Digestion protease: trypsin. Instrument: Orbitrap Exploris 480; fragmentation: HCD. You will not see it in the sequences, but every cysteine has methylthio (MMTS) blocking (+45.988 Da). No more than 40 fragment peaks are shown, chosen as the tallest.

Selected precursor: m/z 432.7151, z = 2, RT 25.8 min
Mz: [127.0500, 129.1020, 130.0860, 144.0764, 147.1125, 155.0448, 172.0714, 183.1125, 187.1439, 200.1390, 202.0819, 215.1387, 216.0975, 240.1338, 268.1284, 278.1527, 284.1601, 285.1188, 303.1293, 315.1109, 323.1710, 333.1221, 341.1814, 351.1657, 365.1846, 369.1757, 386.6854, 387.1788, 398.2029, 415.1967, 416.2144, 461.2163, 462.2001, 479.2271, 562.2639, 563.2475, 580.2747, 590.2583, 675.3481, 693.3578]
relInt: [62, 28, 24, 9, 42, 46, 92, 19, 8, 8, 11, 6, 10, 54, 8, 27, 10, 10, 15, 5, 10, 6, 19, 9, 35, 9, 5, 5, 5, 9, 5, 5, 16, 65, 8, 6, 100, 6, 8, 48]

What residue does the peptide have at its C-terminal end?
Lysine, K.

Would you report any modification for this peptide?
Negative.

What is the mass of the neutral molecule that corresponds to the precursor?
By the relation M = (m/z − 1.00728) × 2, M is 863.416 Da.

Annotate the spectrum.
147.1125: y1+, 278.1527: y2+, 365.1846: y3+, 479.2271: y4+, 580.2747: y5+, 693.3578: y6+, 172.0714: b2+, 129.1020: y1-H2O+, 130.0860: y1-NH3+, 461.2163: y4-H2O+, 462.2001: y4-NH3+, 562.2639: y5-H2O+, 563.2475: y5-NH3+, 675.3481: y6-H2O+, 155.0448: b2-NH3+, 268.1284: b3-NH3+, 369.1757: b4-NH3+, 144.0764: a2+, 187.1439: int LT-CO, 202.0819: int NS, 215.1387: int LT, 216.0975: int TN, 285.1188: int TNS-H2O, 303.1293: int TNS, 315.1109: int NSM-H2O, 333.1221: int NSM, 416.2144: int LTNS

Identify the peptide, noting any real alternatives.
#1 GNLTNSMK (high)

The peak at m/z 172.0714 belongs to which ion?
What appears at m/z 172.0714 is b2+, namely the first 2 residues (GN), charge 1+.

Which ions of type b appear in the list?
b2.

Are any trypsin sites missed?
The peptide contains none.

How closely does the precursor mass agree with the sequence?
From the calculated m/z, 432.7158, an error of -1.7 ppm follows.